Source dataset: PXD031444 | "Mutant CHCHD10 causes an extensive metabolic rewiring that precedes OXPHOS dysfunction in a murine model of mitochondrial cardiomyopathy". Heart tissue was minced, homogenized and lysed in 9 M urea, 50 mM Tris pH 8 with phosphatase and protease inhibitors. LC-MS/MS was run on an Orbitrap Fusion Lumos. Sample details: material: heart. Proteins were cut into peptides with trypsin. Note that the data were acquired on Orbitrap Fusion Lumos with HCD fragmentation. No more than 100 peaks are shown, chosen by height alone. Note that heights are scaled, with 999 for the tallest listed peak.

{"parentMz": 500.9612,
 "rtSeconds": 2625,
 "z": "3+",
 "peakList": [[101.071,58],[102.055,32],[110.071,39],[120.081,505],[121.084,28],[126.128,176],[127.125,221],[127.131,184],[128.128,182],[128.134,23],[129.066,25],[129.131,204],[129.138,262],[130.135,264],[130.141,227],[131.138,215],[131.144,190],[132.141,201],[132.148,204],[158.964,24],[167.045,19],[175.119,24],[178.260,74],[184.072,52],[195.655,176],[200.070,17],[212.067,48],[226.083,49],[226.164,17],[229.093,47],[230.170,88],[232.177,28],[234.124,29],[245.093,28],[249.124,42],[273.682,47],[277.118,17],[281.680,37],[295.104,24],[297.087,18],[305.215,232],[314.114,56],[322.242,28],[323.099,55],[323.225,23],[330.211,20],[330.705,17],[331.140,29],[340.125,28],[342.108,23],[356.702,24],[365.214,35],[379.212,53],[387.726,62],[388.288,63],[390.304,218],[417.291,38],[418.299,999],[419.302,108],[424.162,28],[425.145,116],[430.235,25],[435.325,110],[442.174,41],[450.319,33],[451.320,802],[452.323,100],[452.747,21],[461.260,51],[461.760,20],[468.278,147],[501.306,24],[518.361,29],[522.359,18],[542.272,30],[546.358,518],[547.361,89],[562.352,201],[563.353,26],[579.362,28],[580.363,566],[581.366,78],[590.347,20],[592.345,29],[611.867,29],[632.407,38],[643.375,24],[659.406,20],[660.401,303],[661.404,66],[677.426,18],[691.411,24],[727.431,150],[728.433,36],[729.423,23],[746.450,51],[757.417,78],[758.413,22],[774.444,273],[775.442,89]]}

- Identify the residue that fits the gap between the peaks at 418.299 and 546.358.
  A residue mass of 128.059, that of glutamine (Q), matches the observed gap of 128.059.

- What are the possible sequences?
  [+304.2071]-IQNNFEK[+304.2071] - secure

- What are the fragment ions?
  Imm-Q 101.071, Imm-E 102.055, Imm-F 120.081, Imm-F isotope 121.084, tag reporter 126.128, tag reporter 127.125, tag reporter 127.131, tag reporter 128.128, tag reporter 128.134, tag reporter 129.131, tag reporter 129.138, tag reporter 130.135, tag reporter 130.141, tag reporter 131.138, tag reporter 131.144, tag reporter 132.141, tag reporter 132.148, y1^2 226.164, internal NN 229.093, internal FE-28 249.124, internal FE 277.118, y2-18^2 281.680, tag ion 305.215, a1 390.304, b1 418.299, b1 isotope 419.302, y1 451.320, y1 isotope 452.323, a2 518.361, b2 546.358, b2 isotope 547.361, y2-18 562.352, y2-18 isotope 563.353, y2 580.363, y2 isotope 581.366, a3 632.407, b3-17 643.375, b3 660.401, b3 isotope 661.404, y3 727.431, y3 isotope 728.433, a4 746.450, b4-17 757.417, b4-17 isotope 758.413, b4 774.444, b4 isotope 775.442

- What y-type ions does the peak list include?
  y1, y2 and y3.

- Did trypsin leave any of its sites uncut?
  Missed cleavages: none.

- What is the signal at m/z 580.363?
  You are looking at y2 at m/z 580.363, which corresponds to the last 2 residues (EK), charge 1+.

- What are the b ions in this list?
  b1, b2, b3 and b4.